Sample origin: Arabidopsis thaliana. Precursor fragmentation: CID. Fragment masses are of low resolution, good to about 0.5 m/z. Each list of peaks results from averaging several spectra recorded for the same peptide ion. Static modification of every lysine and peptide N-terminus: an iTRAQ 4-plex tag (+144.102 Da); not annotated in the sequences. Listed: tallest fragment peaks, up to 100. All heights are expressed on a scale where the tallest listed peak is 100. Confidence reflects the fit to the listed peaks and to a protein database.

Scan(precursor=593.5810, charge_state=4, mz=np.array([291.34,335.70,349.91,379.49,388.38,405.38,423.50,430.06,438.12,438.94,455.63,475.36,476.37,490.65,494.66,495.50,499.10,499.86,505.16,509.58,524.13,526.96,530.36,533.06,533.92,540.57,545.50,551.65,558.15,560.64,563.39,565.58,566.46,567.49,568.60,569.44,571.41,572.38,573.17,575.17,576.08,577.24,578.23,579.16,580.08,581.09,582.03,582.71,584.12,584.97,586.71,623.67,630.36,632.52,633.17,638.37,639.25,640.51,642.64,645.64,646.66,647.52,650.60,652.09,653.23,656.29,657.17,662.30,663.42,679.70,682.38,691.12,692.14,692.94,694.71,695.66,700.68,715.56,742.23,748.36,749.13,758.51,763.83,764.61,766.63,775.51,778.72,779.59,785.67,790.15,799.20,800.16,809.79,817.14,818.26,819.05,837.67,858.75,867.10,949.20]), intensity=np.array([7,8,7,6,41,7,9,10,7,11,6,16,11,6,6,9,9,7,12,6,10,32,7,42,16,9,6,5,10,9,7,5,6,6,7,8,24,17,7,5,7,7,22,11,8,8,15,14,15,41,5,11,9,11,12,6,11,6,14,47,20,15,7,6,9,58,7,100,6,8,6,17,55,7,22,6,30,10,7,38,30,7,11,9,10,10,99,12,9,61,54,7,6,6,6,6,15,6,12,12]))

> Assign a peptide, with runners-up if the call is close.
KAQVEEFYVITWNSPK
Reliability: 99%
Alternative assignments: -

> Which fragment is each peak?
[(291.34, "y1"), (388.38, "y2"), (475.36, "y3"), (775.51, "y5"), (438.94, "y6++"), (495.50, "y7++"), (715.56, "b4"), (642.64, "b8++"), (692.14, "b9++"), (748.36, "b10++"), (799.20, "b11++"), (949.20, "b13++"), (790.15, "b11-H2O++")]

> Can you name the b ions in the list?
b4, b8, b9, b10, b11 and b13.